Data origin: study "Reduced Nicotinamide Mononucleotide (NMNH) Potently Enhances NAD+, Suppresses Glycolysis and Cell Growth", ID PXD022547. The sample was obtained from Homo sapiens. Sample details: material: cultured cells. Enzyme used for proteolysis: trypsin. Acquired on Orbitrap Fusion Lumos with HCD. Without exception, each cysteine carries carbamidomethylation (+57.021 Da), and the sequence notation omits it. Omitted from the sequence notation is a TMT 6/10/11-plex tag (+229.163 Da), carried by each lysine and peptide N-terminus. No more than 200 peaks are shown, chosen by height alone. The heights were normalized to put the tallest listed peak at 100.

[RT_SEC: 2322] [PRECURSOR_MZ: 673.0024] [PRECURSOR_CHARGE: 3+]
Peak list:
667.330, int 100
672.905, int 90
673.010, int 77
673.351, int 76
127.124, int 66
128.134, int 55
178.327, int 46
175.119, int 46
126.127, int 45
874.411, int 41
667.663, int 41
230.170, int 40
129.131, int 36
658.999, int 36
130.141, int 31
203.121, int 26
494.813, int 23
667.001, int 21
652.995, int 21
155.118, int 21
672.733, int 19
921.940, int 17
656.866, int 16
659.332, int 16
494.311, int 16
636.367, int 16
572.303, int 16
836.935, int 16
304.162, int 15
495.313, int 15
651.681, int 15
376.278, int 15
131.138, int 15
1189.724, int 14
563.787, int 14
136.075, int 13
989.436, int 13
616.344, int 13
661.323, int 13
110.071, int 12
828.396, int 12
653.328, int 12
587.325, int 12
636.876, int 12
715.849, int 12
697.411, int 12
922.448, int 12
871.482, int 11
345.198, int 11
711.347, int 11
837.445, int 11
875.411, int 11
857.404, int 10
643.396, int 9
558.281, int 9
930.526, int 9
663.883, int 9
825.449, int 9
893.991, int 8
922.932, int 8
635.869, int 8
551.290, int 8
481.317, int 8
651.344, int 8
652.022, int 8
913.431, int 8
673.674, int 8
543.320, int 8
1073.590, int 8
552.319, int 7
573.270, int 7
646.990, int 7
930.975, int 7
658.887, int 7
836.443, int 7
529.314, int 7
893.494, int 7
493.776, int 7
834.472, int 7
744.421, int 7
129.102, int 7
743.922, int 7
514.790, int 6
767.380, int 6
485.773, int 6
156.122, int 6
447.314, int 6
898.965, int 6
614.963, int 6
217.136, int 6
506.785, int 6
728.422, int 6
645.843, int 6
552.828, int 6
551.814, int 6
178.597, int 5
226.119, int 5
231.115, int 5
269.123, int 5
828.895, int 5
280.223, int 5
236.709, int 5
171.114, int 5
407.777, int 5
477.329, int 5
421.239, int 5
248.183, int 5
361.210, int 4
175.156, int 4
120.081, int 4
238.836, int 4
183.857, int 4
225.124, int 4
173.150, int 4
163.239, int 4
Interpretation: DLERERDYPFYER, 99%
Chemical formula: C87[13C]4H134N23[15N]O28 | Matched intensity: 42% | Cleavages seen: 8 of 12 | From protein: RNA-binding protein 15 (RBM15, Q96T37) | Protein's organism: Homo sapiens | Measured neutral mass: 2015.985 Da
Peak labels:
y_1 175.119
y_2 304.162
y_5 711.347
y_6 874.411
y_7 989.436
y_8 2+ 573.270
y_10 2+ 715.849
b_1 345.198
b_3 587.325
b_6 2+ 514.790
b_7 2+ 572.303
b_12 2+ 921.940
y_12-NH3 2+ 828.396
b_7-NH3 2+ 563.787
b_10-NH3 2+ 767.380
b_12-NH3 2+ 913.431
prec-H2O 3+ 667.001
prec-NH3 3+ 667.330
imm F 120.081
imm Y 136.075
intact tag 230.170
tag reporter 126.127
tag reporter 127.124
tag reporter 128.134
tag reporter 129.131
tag reporter 130.141
tag reporter 131.138
prec-NH3 3+ isotope 667.663
y_12-NH3 2+ isotope 828.895
y_6 isotope 875.411
b_12 2+ isotope 922.448